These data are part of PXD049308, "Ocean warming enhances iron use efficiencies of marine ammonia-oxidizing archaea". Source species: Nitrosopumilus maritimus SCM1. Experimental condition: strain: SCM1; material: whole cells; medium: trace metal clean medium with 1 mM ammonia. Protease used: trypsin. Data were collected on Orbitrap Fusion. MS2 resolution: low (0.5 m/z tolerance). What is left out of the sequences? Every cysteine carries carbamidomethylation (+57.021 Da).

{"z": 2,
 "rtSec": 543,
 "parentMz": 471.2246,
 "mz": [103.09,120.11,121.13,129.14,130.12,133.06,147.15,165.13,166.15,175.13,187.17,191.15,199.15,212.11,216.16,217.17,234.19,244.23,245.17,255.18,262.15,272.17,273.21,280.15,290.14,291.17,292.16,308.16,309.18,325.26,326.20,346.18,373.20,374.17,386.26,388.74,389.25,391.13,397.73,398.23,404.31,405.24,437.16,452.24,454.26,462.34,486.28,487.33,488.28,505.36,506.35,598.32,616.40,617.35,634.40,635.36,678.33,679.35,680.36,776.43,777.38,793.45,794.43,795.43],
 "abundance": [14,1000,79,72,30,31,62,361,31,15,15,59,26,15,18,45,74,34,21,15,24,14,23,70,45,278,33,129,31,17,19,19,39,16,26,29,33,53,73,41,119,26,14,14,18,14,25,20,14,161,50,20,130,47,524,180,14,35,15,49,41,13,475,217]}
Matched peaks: y6 (634.40); y7 (794.43); y3 (291.17); b7 (795.43); y6 M+1 (635.36); y5 (505.36); y6-H2O (616.40); b2 (308.16); y4 (404.31); y2 (234.19); y7++ (397.73); y1-H2O (129.14); a2 (280.15); y1 (147.15); y5 M+1 (506.35); y7-H2O (776.43); b2-H2O (290.14); y2-NH3 (217.17); y4-H2O (386.26); y4 M+1 (405.24); y3-H2O (273.21)
Sequences that fit:
- FCETLGSK (prob. 99%)
Mods: only the fixed ones
Elemental formula: C40H64N10O14S
Precursor mass error: +2.4 ppm
Backbone bonds with an ion: 7 of 7
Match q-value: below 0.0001
Source protein: Small ribosomal subunit protein uS2 (rps2, A9A428)
Location: 85-92
Species: Nitrosopumilus maritimus
Measured neutral mass: 940.435 Da
Stretches of unproven order: none